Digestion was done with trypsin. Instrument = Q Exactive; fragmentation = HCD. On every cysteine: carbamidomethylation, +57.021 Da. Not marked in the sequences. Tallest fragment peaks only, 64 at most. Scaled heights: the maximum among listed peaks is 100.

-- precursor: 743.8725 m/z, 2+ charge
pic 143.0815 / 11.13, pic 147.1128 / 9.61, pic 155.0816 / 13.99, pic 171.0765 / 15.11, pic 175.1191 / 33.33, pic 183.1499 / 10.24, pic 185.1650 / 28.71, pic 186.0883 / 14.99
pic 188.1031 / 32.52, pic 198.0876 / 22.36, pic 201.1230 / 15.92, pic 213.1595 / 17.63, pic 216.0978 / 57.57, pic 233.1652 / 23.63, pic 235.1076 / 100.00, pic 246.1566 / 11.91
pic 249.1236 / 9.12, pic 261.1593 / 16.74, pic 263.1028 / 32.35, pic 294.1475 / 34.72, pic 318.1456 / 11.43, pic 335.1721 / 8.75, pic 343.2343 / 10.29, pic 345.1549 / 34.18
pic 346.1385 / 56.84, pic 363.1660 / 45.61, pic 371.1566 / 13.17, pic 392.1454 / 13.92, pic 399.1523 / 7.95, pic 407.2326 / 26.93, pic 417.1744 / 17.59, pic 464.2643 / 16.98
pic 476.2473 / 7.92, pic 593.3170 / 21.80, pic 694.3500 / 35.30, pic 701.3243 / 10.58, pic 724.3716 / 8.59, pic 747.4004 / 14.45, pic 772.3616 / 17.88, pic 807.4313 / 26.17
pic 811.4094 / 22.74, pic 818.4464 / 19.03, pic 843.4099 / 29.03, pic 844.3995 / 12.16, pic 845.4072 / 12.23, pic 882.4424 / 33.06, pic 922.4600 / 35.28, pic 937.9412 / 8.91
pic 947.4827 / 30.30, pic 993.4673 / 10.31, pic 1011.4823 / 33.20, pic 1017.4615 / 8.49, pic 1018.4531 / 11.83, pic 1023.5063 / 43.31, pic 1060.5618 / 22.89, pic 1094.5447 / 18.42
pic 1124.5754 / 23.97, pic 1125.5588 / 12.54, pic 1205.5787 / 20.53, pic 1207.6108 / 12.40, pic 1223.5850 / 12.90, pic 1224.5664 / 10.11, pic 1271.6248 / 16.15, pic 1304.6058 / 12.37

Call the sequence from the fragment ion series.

For precursor m/z 743.8725 and charge 2+: neutral mass 1485.730 Da.

y fragments, read from the C-terminus, starting with one water and one proton (19.018):
y1 147.1128: +128.0950 = K
y2 294.1475: +147.0347 = M(+15.99)
y3 407.2326: +113.0851 = L/I
y(n) 724.3716: +317.1390 = possibly M + W (order not shown)
y(n) 811.4094: +87.0378 = S
y(n) 882.4424: +71.0330 = A
y(n) 1011.4823: +129.0399 = E
y(n) 1124.5754: +113.0931 = L/I
y(n) 1271.6248: +147.0494 = F
MH+ - last y ion: 215.11 = possibly K + S (order not shown)

From the N-terminus, the b series, with one proton (1.007) as its origin:
b2 216.0978: +215.0905 = possibly N + T, or Q + S (order not shown)
b3 363.1660: +147.0682 = F
b4 476.2473: +113.0813 = L/I

These singly charged ions give only part of the sequence: [gap 215.0905]FLEAS[gap 317.1390]LM[+15.9949]K. Read L as L or I.

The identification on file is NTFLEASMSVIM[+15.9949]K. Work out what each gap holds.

Gap 215.0905 -> NT (215.091)
Gap 317.1390 -> MSV (317.141)
Whole peptide: calculated 1485.721 Da, measured 1485.730.

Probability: 0.90
Ions assigned: 147.11 y1 | 188.10 a2 | 198.09 b2-H2O | 216.10 b2 | 294.15 y2 | 318.15 int. MSV | 335.17 a3 | 343.23 y3-CH4SO | 345.15 b3-H2O | 346.14 b3-NH3 | 363.17 b3 | 407.23 y3 | 476.25 b4 | 724.37 y6 | 811.41 y7 | 818.45 y8-CH4SO | 882.44 y8 | 947.48 y9-CH4SO | 993.47 y9-H2O | 1011.48 y9 | 1124.58 y10 | 1271.62 y11